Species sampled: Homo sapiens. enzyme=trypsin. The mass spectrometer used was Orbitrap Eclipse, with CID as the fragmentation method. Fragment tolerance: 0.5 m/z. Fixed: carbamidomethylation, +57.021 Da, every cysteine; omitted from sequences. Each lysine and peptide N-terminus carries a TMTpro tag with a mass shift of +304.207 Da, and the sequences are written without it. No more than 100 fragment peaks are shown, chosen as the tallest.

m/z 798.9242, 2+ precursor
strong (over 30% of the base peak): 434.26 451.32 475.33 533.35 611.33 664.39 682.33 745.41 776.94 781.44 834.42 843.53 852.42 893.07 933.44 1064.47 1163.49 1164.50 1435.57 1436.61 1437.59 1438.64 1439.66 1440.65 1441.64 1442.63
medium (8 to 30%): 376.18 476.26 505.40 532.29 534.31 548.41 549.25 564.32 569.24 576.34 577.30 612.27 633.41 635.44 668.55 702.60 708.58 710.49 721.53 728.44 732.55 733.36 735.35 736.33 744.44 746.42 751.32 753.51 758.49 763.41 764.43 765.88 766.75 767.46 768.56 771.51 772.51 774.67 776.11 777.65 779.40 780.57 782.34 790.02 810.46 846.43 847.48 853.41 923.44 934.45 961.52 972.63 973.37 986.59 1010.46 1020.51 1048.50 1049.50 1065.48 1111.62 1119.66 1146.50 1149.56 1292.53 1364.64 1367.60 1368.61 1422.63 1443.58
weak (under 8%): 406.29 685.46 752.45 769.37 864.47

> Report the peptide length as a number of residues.
Number of residues: 11.

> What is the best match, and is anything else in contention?
EVMSTPVTCLR
Reliability: confident, 99%

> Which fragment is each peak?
[(1163.49, "y10"), (1064.47, "y9"), (434.26, "b1"), (745.41, "y6"), (852.42, "b5"), (933.44, "y8"), (533.35, "b2"), (1164.50, "y10 iso1"), (664.39, "b3"), (834.42, "b5-H2O"), (1048.50, "b7"), (1065.48, "y9 iso1"), (790.02, "p-H2O++"), (746.42, "y6 iso1"), (733.36, "b4-H2O"), (751.32, "b4"), (934.45, "y8 iso1"), (846.43, "y7"), (1422.63, "b10"), (532.29, "y4-NH3"), (549.25, "y4"), (1149.56, "b8"), (853.41, "b5 iso1"), (847.48, "y7 iso1"), (534.31, "b2 iso1"), (505.40, "a2"), (1049.50, "b7 iso1"), (752.45, "b4 iso1"), (406.29, "a1")]

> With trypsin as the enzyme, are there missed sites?
The peptide contains none.